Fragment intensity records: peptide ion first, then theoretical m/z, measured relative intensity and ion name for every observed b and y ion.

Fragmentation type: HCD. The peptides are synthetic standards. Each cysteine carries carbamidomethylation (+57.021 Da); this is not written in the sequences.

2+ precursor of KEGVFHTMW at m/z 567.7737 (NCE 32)
205.097 ... 999 (y1); 336.138 ... 358 (y2); 349.685 ... 434 (b6(2+)); 400.208 ... 662 (b7(2+)); 561.303 ... 196 (b5); 574.244 ... 250 (y4); 698.362 ... 423 (b6); 799.410 ... 239 (b7);
877.403 ... 250 (y7); 930.450 ... 152 (b8); 1006.445 ... 250 (y8)

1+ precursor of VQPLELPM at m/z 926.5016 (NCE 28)
228.134 ... 360 (b2); 247.111 ... 310 (y2); 325.187 ... 90 (b3); 360.195 ... 140 (y3); 438.271 ... 70 (b4); 489.238 ... 20 (y4); 567.314 ... 500 (b5); 680.398 ... 999 (b6);
699.375 ... 629 (y6); 777.451 ... 30 (b7)

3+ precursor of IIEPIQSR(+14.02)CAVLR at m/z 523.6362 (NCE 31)
175.119 ... 40 (y1); 227.175 ... 140 (b2); 356.218 ... 20 (b3); 438.248 ... 40 (y7(2+)); 502.277 ... 80 (y8(2+)); 558.819 ... 40 (y9(2+)); 607.345 ... 869 (y10(2+)); 618.339 ... 10 (y5);
671.867 ... 999 (y11(2+)); 728.409 ... 290 (y12(2+))

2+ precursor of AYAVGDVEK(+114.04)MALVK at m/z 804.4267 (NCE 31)
147.113 ... 170 (y1); 235.108 ... 689 (b2); 246.181 ... 120 (y2); 306.145 ... 999 (b3); 359.265 ... 90 (y3); 405.213 ... 90 (b4); 430.302 ... 120 (y4); 462.235 ... 20 (b5);
561.343 ... 120 (y5); 573.813 ... 40 (y9(2+)); 577.262 ... 50 (b6); 602.324 ... 140 (y10(2+)); 625.298 ... 20 (b11(2+)); 651.858 ... 270 (y11(2+)); 676.330 ... 50 (b7); 687.376 ... 210 (y12(2+));
768.908 ... 50 (y13(2+)); 803.481 ... 140 (y6); 932.523 ... 300 (y7); 1031.592 ... 190 (y8); 1146.619 ... 190 (y9); 1203.640 ... 979 (y10); 1302.709 ... 210 (y11); 1362.672 ... 30 (b12);
1373.746 ... 140 (y12)

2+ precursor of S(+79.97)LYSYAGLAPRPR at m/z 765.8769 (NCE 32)
175.119 ... 100 (y1); 272.172 ... 210 (y2); 281.090 ... 70 (b2); 355.227 ... 40 (y6(2+)); 383.738 ... 160 (y7(2+)); 419.256 ... 180 (y8(2+)); 444.153 ... 70 (b3); 500.788 ... 200 (y9(2+));
525.326 ... 290 (y4); 544.304 ... 380 (y10(2+)); 596.363 ... 270 (y5); 625.836 ... 539 (y11(2+)); 682.378 ... 999 (y12(2+)); 709.447 ... 70 (y6); 766.468 ... 200 (y7); 1000.569 ... 160 (y9);
1087.601 ... 300 (y10); 1250.664 ... 40 (y11); 1259.582 ... 30 (b11)

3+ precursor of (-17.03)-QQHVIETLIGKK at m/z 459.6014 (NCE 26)
147.113 ... 100 (y1); 223.160 ... 170 (y4(2+)); 240.098 ... 30 (b2); 275.208 ... 40 (y2); 279.702 ... 130 (y5(2+)); 330.226 ... 110 (y6(2+)); 332.229 ... 490 (y3); 359.680 ... 60 (b6(2+));
377.157 ... 120 (b3); 410.203 ... 160 (b7(2+)); 445.313 ... 999 (y4); 451.289 ... 40 (y8(2+)); 476.225 ... 310 (b4); 500.824 ... 30 (y9(2+)); 558.397 ... 270 (y5); 569.353 ... 90 (y10(2+));
589.309 ... 370 (b5); 659.445 ... 230 (y6); 718.352 ... 330 (b6); 788.488 ... 60 (y7); 819.400 ... 310 (b7); 901.572 ... 20 (y8); 932.484 ... 70 (b8)

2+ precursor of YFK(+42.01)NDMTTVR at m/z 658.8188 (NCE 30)
175.119 ... 190 (y1); 274.187 ... 60 (y2); 311.139 ... 160 (b2); 375.235 ... 130 (y3); 476.283 ... 170 (y4); 481.245 ... 280 (b3); 503.753 ... 180 (y8(2+)); 577.287 ... 180 (y9(2+));
607.323 ... 310 (y5); 722.350 ... 310 (y6); 836.393 ... 999 (y7); 1006.499 ... 819 (y8); 1153.567 ... 80 (y9)